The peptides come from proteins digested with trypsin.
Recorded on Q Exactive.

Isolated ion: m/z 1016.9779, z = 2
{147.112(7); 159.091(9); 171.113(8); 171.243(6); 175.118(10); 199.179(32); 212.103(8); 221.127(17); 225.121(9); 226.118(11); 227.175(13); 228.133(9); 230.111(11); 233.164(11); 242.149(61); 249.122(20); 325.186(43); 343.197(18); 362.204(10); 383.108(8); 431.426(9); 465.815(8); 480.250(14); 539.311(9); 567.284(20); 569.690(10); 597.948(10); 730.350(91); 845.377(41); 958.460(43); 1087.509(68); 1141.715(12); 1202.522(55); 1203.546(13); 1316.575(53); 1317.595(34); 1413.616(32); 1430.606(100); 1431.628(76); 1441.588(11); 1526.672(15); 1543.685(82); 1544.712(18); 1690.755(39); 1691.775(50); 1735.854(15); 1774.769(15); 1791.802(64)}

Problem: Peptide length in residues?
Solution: Number of residues: 17.

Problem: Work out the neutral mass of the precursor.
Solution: Multiplying (m/z − 1.00728) by 2 gives a neutral mass of 2031.941 Da.

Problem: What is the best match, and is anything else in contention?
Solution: IQTFLNNDELDYSAFSR
Est. probability: 99%
Close rivals: none

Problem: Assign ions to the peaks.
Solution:
y12: 1430.606
y6: 730.350
y13: 1543.685
y9: 1087.509
y15: 1791.802
b2: 242.149
y10: 1202.522
y11: 1316.575
b3-H2O: 325.186
y8: 958.460
y7: 845.377
y14: 1690.755
y12-NH3: 1413.616
int(TF): 249.122
y5: 567.284
b3: 343.197
int(TF-CO): 221.127
y13-NH3: 1526.672
y15-NH3: 1774.769
y4: 480.250
int(QT): 230.111
int(TFL): 362.204
y1: 175.118
b2-NH3: 225.121
int(LN): 228.133
int(QT-H2O): 212.103

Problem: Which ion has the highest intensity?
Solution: The peak at m/z 1430.606 is the ion y12, which here means the last 12 residues (NNDELDYSAFSR), charge 1+.

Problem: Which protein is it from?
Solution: ABCC1 (MEDL_68229, A0A8S3VJK1), residues 595 to 611; it is shared, with other genes numbering 1.